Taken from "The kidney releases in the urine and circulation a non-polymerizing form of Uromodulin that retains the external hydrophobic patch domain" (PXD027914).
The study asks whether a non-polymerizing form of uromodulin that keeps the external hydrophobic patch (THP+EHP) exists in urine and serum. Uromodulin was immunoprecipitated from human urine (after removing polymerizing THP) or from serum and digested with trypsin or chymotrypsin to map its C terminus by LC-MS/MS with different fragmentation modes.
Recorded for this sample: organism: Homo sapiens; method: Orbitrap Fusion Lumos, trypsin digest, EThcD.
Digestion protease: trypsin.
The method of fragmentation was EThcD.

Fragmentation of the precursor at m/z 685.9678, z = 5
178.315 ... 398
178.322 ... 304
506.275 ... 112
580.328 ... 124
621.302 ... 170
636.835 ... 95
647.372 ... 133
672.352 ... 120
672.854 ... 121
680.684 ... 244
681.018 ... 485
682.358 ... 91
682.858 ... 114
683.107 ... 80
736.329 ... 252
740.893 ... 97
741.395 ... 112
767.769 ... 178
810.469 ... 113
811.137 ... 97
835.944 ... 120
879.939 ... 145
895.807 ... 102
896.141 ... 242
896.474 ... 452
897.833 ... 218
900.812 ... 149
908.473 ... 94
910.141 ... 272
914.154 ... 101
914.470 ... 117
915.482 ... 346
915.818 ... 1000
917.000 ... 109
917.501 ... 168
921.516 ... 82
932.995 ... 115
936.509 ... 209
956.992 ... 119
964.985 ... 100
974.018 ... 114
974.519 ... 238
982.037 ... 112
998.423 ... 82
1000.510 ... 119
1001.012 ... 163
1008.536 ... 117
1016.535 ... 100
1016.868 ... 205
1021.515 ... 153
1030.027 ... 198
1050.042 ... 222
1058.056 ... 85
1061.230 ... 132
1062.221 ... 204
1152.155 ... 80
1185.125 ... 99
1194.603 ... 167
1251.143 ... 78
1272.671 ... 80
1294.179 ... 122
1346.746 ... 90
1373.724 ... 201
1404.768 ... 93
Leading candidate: ATGMKDDDFKKPIIAIANSFTQFVPGHVHLK
P(correct): 90%
Modifications: none
Explained intensity: 23%
Bonds covered: 8 of 30
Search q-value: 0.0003
Neutral mass: 3424.803 Da
Matched peaks: c5 506.275 | c6 621.302 | parent-H2O^5 682.358 | c7 736.329 | z13++ 740.893 | z13++ M+1 741.395 | z21+++ 767.769 | z22+++ 810.469 | z24+++ 897.833 | c17++ 917.000 | c17++ M+1 917.501 | b18-NH3++ 956.992 | c18++ 974.018 | z26+++ 974.519 | z18++ 982.037 | c9 998.423 | b19-NH3++ 1000.510 | b19-NH3++ M+1 1001.012